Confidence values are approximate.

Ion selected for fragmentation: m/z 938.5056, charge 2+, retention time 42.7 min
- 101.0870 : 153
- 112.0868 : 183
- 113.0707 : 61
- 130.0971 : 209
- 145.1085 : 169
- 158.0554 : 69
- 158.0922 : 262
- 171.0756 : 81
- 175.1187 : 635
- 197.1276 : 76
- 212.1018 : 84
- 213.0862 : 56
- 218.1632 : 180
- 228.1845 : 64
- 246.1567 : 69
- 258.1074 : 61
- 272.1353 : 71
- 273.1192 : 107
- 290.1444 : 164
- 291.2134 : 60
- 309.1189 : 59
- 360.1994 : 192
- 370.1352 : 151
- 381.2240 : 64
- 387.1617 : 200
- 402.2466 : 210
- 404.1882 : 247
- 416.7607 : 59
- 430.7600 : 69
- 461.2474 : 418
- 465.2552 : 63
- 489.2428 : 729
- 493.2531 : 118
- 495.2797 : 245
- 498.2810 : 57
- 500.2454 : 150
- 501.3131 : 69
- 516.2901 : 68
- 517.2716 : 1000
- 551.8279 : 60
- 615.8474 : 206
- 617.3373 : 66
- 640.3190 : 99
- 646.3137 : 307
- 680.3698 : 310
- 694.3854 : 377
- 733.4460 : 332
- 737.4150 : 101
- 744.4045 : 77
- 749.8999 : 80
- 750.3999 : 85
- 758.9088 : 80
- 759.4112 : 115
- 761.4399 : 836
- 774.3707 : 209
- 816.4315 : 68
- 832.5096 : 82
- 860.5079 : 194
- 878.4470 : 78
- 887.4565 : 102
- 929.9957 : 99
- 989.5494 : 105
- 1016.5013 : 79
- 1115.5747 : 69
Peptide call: [iTRAQ4plex]-TNEK[iTRAQ4plex]VELQELNDR 0.99
Monoisotopic mass: 1874.9941 Da
Mass error: +1.3 ppm
Cleavages seen: 12 of 12
Neutral mass: 1874.997 Da
Residues the ladder does not order: none
Assignments: 517.2716 y(4), 761.4399 b(4), 489.2428 b(3), 175.1187 y(1), 461.2474 a(3), 694.3854 y(10)++, 733.4460 a(4), 680.3698 b(9)++, 646.3137 y(5), 158.0922 y(1)-NH3, 404.1882 y(3), 495.2797 b(6)++, 402.2466 EK[iTRAQ4plex] internal, 774.3707 y(6), 615.8474 b(8)++, 387.1617 y(3)-NH3, 860.5079 b(5), 360.1994 b(2), 112.0868 R-NH3 immonium, 218.1632 a(1), 145.1085 whole tag, 290.1444 y(2), 500.2454 y(4)-NH3, 759.4112 y(11)++ iso1, 273.1192 y(2)-NH3, 989.5494 b(6), 887.4565 y(7), 929.9957 p-NH3++, 750.3999 y(11)-NH3++, 832.5096 a(5), 758.9088 y(11)++, 749.8999 y(11)-H2O++, 1016.5013 y(8), 744.4045 b(4)-NH3, 272.1353 y(2)-H2O, 501.3131 EK[iTRAQ4plex]V internal, 246.1567 b(1), 1115.5747 y(9), 516.2901 NEK[iTRAQ4plex] internal, 258.1074 QE internal, 498.2810 NEK[iTRAQ4plex]-H2O internal

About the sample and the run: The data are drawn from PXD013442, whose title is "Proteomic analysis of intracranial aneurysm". organism=Homo sapiens. Protein digestion was performed with trypsin. The instrument was LTQ Orbitrap, and the fragmentation method was HCD.